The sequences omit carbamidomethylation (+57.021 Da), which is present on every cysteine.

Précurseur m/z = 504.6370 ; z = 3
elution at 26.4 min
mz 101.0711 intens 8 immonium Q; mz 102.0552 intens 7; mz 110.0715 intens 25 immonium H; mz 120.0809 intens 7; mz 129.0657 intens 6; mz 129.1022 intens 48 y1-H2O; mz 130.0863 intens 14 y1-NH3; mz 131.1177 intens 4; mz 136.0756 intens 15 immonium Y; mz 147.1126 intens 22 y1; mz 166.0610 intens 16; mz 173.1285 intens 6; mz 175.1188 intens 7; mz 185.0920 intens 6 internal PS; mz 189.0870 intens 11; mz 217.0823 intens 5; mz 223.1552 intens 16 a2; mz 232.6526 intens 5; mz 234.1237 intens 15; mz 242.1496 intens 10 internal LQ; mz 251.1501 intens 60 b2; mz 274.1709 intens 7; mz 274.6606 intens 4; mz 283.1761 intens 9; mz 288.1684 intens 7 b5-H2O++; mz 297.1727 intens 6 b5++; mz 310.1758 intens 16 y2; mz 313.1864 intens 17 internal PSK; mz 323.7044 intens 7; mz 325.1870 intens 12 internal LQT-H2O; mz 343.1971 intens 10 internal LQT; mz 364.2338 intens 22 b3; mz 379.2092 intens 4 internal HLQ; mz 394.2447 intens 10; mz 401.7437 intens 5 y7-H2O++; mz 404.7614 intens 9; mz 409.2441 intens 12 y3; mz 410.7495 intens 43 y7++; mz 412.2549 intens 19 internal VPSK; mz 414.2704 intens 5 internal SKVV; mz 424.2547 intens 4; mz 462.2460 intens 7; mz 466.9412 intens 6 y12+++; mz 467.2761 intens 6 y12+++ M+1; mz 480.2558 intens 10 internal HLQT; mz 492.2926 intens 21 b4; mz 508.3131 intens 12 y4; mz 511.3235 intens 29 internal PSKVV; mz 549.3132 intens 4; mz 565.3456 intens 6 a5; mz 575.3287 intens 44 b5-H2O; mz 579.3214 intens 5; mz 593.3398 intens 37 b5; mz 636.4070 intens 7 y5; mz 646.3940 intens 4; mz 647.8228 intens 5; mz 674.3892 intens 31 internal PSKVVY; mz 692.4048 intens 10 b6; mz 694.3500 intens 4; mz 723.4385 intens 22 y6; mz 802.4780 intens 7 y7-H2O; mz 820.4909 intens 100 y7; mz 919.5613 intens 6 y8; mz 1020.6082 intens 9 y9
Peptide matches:
1) LHLQTVPSKVVYK (99%)
Formula: C71H118N18O18
Calculated monoisotopic mass: 1510.8871 Da
Protein match: Small ribosomal subunit protein uS3m (MRPS24, Q96EL2)
Taxon: Homo sapiens
Order not fixed by the main ion series: none

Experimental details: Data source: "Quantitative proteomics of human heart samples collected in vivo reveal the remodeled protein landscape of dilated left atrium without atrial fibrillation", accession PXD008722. The sample material stems from Homo sapiens. Conditions of this sample: material: right atrium biopsy; clinical group: mitral valve regurgitation; fraction: 5. Protein cleavage by trypsin. Mass spectrometer Q Exactive, fragmentation HCD.